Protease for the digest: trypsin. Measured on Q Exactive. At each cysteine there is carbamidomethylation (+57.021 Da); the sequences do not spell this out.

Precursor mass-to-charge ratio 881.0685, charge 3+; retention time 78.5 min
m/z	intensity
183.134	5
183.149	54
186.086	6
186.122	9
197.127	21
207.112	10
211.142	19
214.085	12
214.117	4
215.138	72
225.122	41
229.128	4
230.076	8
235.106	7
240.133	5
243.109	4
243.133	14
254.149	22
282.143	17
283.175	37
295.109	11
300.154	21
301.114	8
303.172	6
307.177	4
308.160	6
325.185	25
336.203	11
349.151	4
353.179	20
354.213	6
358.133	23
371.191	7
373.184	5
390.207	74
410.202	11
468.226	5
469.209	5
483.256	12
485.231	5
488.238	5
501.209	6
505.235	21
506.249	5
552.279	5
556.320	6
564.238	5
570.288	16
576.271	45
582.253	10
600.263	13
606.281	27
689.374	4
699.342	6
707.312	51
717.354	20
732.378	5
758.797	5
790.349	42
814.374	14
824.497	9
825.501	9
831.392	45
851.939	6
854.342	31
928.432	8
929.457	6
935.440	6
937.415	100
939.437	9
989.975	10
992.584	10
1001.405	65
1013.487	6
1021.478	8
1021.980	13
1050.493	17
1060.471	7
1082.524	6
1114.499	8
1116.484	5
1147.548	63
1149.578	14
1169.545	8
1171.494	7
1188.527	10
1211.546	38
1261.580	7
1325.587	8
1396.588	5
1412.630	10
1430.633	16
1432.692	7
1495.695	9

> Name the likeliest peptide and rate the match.
ELGAGGDPGKAESFNPIFM(+15.99)MADSGAR (0.98)

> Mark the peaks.
y3 at 303.17 | y4 at 390.21 | y5 at 505.24 | y6 at 576.27 | y7 at 707.31 | y8 at 854.34 | y9 at 1001.41 | y9^2 at 501.21 | y10 at 1114.50 | y11 at 1211.55 | y11^2 at 606.28 | y12 at 1325.59 | y19^2 at 1021.48 | b2 at 243.13 | b3 at 300.15 | b4 at 371.19 | b6 at 485.23 | b7 at 600.26 | b12 at 1082.52 | b13 at 1169.55 | b15 at 1430.63 | y2-NH3 at 229.13 | y4-NH3 at 373.18 | y8-CH4SO at 790.35 | y9-CH4SO at 937.42 | y9-CH4SO^2 at 469.21 | y10-CH4SO at 1050.49 | y11-CH4SO at 1147.55 | y14-CH4SO at 1495.70 | b2-H2O at 225.12 | b3-H2O at 282.14 | b4-H2O at 353.18 | b5-H2O at 410.20 | b7-H2O at 582.25 | b11-H2O at 935.44 | b11-H2O^2 at 468.23 | b15-H2O at 1412.63 | b21-NH3^2 at 1060.47 | a2 at 215.14 | PI-CO internal at 183.15 | GAG internal at 186.09 | GK internal at 186.12 | SF-CO internal at 207.11 | PI internal at 211.14 | GGD internal at 230.08 | SF internal at 235.11 | GAGG internal at 243.11 | PGK internal at 283.18 | FM(+15.99) internal at 295.11 | AGGD internal at 301.11 | NPI internal at 325.19 | SFN internal at 349.15 | PGKA internal at 354.21 | PGKAE internal at 483.26 | PGKAES internal at 570.29 | y19^2 M+1 at 1021.98

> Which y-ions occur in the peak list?
y3, y4, y5, y6, y7, y8, y9, y10, y11, y12 and y19.

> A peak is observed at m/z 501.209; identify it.
Identity of m/z 501.209: y9^2 - the last 9 residues (FMMADSGAR), charge 2+.

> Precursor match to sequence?
Referenced to the computed m/z of 881.0722, the error is -4.2 ppm.